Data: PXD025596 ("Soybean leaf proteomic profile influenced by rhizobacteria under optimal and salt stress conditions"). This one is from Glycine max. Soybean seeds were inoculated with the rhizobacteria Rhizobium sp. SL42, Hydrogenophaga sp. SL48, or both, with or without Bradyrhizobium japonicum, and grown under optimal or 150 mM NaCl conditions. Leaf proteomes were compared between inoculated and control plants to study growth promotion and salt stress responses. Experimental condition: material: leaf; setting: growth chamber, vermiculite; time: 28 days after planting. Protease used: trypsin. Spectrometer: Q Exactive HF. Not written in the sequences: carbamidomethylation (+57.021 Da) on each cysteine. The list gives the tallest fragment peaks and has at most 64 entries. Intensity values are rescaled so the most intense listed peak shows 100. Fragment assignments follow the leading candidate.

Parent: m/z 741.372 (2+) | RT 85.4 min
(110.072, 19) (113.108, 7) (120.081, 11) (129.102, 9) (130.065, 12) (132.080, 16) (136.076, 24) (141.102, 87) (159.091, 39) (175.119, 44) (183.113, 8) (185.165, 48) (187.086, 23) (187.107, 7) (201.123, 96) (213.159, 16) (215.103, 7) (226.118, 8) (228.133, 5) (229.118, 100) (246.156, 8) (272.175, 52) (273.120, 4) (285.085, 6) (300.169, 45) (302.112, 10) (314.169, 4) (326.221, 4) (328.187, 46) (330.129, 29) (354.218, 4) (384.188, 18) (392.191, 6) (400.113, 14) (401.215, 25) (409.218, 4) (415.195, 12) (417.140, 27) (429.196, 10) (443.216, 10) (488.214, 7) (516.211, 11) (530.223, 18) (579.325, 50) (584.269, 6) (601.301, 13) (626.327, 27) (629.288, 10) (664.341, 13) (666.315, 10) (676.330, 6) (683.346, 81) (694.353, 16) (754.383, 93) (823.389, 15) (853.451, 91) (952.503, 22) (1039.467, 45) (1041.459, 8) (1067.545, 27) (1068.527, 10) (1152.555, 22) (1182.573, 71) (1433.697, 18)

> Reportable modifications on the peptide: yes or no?
No, nothing to report.

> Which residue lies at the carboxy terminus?
R, arginine.

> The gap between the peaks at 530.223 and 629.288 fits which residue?
Gap 99.065: valine (V), residue mass 99.068.

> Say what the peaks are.
175.119 -> y1, 401.215 -> y3, 626.327 -> y5, 683.346 -> y6, 754.383 -> y7, 853.451 -> y8, 1067.545 -> y10, 1182.573 -> y11, 300.169 -> b2, 415.195 -> b3, 530.223 -> b4, 629.288 -> b5, 384.188 -> y3-NH3, 666.315 -> y6-NH3, 272.175 -> a2, 601.301 -> a5, 187.107 -> internal DV-CO, 215.103 -> internal DV, 226.118 -> internal PQ, 228.133 -> internal VAG, 302.112 -> internal WD, 314.169 -> internal DVV, 330.129 -> internal DDV, 417.140 -> internal WDD, 429.196 -> internal DDVV, 516.211 -> internal WDDV, 159.091 -> imm W

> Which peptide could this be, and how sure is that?
1) LWDDVVAGPQPER [very high, 99%]

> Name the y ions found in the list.
y1, y3, y5, y6, y7, y8, y10 and y11.